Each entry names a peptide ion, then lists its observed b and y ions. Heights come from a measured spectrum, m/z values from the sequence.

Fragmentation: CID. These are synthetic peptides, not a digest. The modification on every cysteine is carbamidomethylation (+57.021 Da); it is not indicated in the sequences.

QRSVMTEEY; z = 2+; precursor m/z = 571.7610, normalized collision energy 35
182.081 (25) y1
285.167 (5) b2
311.124 (12) y2
352.181 (1) b6++
372.199 (2) b3
416.703 (9) b7++
440.166 (7) y3
471.267 (34) b4
481.224 (100) b8++
507.732 (3) y8++
541.214 (21) y4
602.308 (31) b5
672.255 (9) y5
703.356 (19) b6
832.398 (43) b7
858.355 (4) y7
961.441 (46) b8
1014.456 (3) y8

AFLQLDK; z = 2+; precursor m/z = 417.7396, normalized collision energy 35
147.113 (3) y1
219.113 (32) b2
262.140 (6) y2
308.687 (5) y5++
332.197 (7) b3
375.224 (7) y3
382.221 (10) y6++
460.255 (3) b4
503.282 (19) y4
573.340 (6) b5
616.366 (100) y5
688.366 (5) b6
763.435 (3) y6

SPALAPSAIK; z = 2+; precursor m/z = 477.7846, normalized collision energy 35
147.113 (1) y1
185.092 (18) b2
256.129 (33) b3
260.197 (1) y2
293.682 (1) y6++
369.213 (34) b4
385.742 (7) y8++
434.269 (36) y9++
440.250 (29) b5
515.319 (54) y5
586.356 (100) y6
695.372 (1) b8
699.440 (38) y7
770.477 (37) y8
808.456 (6) b9

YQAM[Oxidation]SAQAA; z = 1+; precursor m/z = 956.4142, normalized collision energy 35
363.166 (2) b3
510.202 (10) b4
594.255 (4) y6
597.234 (5) b5
665.292 (16) y7
668.271 (25) b6
796.329 (54) b7
867.367 (100) b8

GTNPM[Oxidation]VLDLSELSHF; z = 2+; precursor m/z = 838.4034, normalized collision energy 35
303.145 (3) y2
390.177 (4) y3
503.261 (6) y4
517.208 (2) b5
616.276 (12) b6
632.304 (6) y5
653.821 (1) y11++
702.347 (100) y12++
719.336 (16) y6
729.360 (12) b7
755.864 (17) b14++
759.369 (22) y13++
809.893 (3) y14++
947.447 (20) y8
957.471 (8) b9
1044.503 (4) b10
1060.531 (22) y9
1159.599 (7) y10
1173.546 (2) b11
1286.630 (2) b12
1373.662 (1) b13
1403.688 (12) y12

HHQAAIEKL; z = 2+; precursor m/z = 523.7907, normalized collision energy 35
260.197 (18) y2
273.133 (2) b5++
275.125 (37) b2
287.184 (4) y5++
329.675 (7) b6++
386.732 (2) y7++
389.239 (7) y3
394.196 (32) b7++
403.184 (5) b3
455.261 (100) y8++
458.243 (37) b8++
474.221 (8) b4
502.324 (6) y4
545.258 (17) b5
573.361 (5) y5
644.398 (8) y6
658.342 (37) b6
772.456 (33) y7
787.385 (75) b7
909.515 (11) y8

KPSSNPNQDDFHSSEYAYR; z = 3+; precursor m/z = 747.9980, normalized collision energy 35
226.155 (3) b2
257.635 (1) b5++
286.645 (2) y4++
338.182 (3) y2
363.182 (1) b7++
400.219 (4) b4
409.219 (8) y3
427.212 (1) b8++
438.198 (2) y7++
484.725 (2) b9++
506.728 (29) y8++
514.262 (9) b5
542.239 (3) b10++
572.283 (20) y4
580.262 (66) y9++
611.315 (4) b6
615.773 (7) b11++
637.775 (31) y10++
684.302 (53) b12++
695.289 (10) y11++
701.325 (15) y5
725.358 (25) b7
727.818 (31) b13++
759.318 (3) y12++
771.334 (5) b14++
788.357 (36) y6
816.340 (6) y13++
835.856 (7) b15++
853.416 (7) b8
864.866 (58) y14++
875.389 (100) y7
917.387 (13) b16++
921.888 (7) y15++
952.906 (9) b17++
965.404 (20) y16++
968.443 (19) b9
1008.920 (42) y17++
1012.448 (21) y8
1034.438 (8) b18++
1057.446 (80) y18++
1083.470 (59) b10
1159.517 (6) y9
1230.539 (18) b11
1274.544 (4) y10
1389.571 (4) y11

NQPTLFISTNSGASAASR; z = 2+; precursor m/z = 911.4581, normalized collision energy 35
262.151 (1) y2
333.188 (2) y3
404.225 (3) y4
441.209 (2) b4
491.257 (10) y5
554.293 (6) b5
562.294 (3) y6
619.316 (9) y7
691.357 (4) y14++
701.362 (10) b6
706.348 (11) y8
741.881 (3) y15++
790.407 (100) y16++
814.446 (23) b7
820.391 (14) y9
854.437 (5) y17++
901.478 (9) b8
921.438 (17) y10
1002.525 (2) b9
1008.470 (67) y11
1116.568 (4) b10
1121.555 (34) y12
1203.600 (5) b11
1260.622 (2) b12
1268.623 (35) y13
1331.659 (4) b13
1381.707 (12) y14
1418.691 (2) b14
1482.755 (3) y15
1489.728 (3) b15
1560.765 (3) b16
1579.807 (32) y16